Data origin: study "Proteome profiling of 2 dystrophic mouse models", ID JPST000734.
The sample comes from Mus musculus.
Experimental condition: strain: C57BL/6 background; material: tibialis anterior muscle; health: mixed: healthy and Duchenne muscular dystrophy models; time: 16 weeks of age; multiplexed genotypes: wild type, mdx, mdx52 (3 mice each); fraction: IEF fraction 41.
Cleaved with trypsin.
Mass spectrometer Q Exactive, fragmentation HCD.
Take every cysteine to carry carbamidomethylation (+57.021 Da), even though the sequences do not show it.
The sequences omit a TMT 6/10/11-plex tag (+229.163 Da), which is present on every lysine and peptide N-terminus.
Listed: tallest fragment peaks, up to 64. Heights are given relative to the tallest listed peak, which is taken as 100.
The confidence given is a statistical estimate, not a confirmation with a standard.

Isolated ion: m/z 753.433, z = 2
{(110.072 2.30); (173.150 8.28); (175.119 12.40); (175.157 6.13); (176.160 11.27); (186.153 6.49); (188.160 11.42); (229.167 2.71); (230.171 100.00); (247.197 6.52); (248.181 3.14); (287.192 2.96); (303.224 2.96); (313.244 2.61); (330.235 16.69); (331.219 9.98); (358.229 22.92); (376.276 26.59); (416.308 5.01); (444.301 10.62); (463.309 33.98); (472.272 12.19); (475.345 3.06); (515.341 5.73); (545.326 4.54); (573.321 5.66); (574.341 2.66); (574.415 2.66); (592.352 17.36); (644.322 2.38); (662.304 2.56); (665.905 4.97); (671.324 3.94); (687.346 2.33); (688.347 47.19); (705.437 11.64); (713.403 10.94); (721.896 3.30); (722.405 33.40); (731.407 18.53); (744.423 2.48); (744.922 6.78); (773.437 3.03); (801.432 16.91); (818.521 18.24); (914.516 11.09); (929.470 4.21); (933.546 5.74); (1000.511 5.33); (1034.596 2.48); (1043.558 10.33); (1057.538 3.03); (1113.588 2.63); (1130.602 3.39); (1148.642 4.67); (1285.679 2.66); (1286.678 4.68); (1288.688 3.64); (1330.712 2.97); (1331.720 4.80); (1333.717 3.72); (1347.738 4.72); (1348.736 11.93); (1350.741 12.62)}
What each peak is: intact tag at 230.171; a1 at 330.235; b1 at 358.229; y1 at 376.276; y2 at 463.309; b2 at 472.272; a3 at 545.326; b3 at 573.321; y3-H2O at 574.341; y3 at 592.352; b4-NH3 at 671.324; b4 at 688.347; y4 at 705.437; precursor-H2O 2+ at 744.423; precursor-NH3 2+ at 744.922; a5 at 773.437; b5 at 801.432; y5 at 818.521; b6 at 914.516; y6 at 933.546; y7 at 1034.596; b7 at 1043.558; b8 at 1130.602; y8 at 1148.642
Candidate peptides:
1. QNTDLLESK | near certain
PTMs: only the fixed ones
Monoisotopic mass: 1504.8503 Da
Bonds covered: 8 of 8
Source protein: Myosin XVIIIb (Myo18b, E9PV66)
Protein's organism: Mus musculus
Measured neutral mass: 1504.851 Da